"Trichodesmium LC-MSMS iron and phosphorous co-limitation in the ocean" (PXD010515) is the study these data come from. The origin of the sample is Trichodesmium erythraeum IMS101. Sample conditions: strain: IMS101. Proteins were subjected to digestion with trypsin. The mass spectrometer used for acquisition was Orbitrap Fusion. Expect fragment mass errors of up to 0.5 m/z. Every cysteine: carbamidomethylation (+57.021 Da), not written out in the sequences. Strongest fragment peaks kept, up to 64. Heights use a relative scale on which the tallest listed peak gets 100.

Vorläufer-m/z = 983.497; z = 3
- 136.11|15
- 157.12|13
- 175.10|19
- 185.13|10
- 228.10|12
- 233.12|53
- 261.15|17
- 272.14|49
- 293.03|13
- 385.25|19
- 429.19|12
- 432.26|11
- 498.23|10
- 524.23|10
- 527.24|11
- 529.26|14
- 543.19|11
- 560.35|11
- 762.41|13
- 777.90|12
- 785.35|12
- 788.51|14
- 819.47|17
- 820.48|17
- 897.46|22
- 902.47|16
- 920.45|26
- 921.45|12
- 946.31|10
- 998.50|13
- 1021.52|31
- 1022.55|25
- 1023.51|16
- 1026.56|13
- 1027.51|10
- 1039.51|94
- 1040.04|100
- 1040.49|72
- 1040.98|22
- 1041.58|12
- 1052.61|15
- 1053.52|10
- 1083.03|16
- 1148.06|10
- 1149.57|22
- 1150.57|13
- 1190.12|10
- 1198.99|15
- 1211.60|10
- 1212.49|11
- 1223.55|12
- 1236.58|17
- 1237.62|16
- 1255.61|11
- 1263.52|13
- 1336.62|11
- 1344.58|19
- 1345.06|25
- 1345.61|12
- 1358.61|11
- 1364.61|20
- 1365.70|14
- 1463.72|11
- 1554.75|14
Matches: {"FIYETMYILRPDMTEEKVEQAITK": 0.90}
Modifications: none; Calculated monoisotopic mass: 2947.4711 Da; Intensity explained: 19%; Bond coverage: 8 of 23; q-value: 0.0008; From protein: Small ribosomal subunit protein bS6 (rpsF, Q10XV0); Residues: 4-27; Organism: Trichodesmium erythraeum; Measured neutral mass: 2947.469 Da; Order not fixed by the main ion series: F1-I2, Y7-K17, V18-E19, A21-K24
Identified fragments:
- 136.11|15 Y immonium
- 157.12|13 ?
- 175.10|19 ?
- 185.13|10 ?
- 228.10|12 ?
- 233.12|53 a2
- 261.15|17 b2
- 272.14|49 ?
- 293.03|13 ?
- 385.25|19 ?
- 429.19|12 ?
- 432.26|11 y4
- 498.23|10 ?
- 524.23|10 ?
- 527.24|11 ?
- 529.26|14 ?
- 543.19|11 ?
- 560.35|11 y5
- 762.41|13 ?
- 777.90|12 ?
- 785.35|12 b6
- 788.51|14 y7
- 819.47|17 ?
- 820.48|17 ?
- 897.46|22 ?
- 902.47|16 ?
- 920.45|26 a7
- 921.45|12 ?
- 946.31|10 ?
- 998.50|13 ?
- 1021.52|31 ?
- 1022.55|25 ?
- 1023.51|16 ?
- 1026.56|13 ?
- 1027.51|10 ?
- 1039.51|94 ?
- 1040.04|100 ?
- 1040.49|72 ?
- 1040.98|22 ?
- 1041.58|12 ?
- 1052.61|15 ?
- 1053.52|10 ?
- 1083.03|16 y18++
- 1148.06|10 y19++
- 1149.57|22 ?
- 1150.57|13 ?
- 1190.12|10 ?
- 1198.99|15 y20++
- 1211.60|10 ?
- 1212.49|11 ?
- 1223.55|12 ?
- 1236.58|17 ?
- 1237.62|16 ?
- 1255.61|11 ?
- 1263.52|13 y21++
- 1336.62|11 ?
- 1344.58|19 ?
- 1345.06|25 y22++
- 1345.61|12 ?
- 1358.61|11 ?
- 1364.61|20 ?
- 1365.70|14 ?
- 1463.72|11 ?
- 1554.75|14 ?